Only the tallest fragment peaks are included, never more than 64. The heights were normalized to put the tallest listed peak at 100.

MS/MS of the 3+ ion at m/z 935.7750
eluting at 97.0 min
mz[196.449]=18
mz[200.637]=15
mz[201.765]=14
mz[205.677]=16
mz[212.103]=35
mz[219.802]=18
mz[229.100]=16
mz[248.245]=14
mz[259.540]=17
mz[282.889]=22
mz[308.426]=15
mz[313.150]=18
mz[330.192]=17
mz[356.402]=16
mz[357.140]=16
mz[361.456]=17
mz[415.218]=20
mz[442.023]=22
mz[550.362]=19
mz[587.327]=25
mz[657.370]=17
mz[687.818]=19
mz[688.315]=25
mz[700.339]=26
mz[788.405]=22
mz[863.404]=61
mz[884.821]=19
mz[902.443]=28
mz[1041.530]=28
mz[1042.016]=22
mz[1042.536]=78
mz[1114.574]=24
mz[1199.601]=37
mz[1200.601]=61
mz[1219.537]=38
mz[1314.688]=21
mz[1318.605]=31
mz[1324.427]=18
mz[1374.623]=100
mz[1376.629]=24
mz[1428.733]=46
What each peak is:
657.37  y6
788.41  y7
902.44  y8
1374.62  y12
687.82  y12^2
700.34  b6
863.40  b7
1219.54  b11
1318.61  b12
313.15  int. PNT
357.14  int. PGSD
415.22  int. SDVL
688.32  y12^2 iso1
ID: ITFNSHYPGSDVLPNTC(+57.02)NMSIQGPR
Reliability: fairly high, 90%
PTMs: carbamidomethylation on C17
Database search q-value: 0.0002
Protein: Selenocysteine lyase (SCLY, A0A671W1B2)
Residues: 373-397
Order not fixed by the main ion series: I1-H6, P8-D11, P14-C17, S20-R25

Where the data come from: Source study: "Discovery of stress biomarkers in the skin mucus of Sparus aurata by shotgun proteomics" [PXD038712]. Sample source (organism): Sparus aurata. Sample conditions: material: skin mucus; treatment: hypoxia. Proteolysis was carried out with trypsin. Instrument | Q Exactive.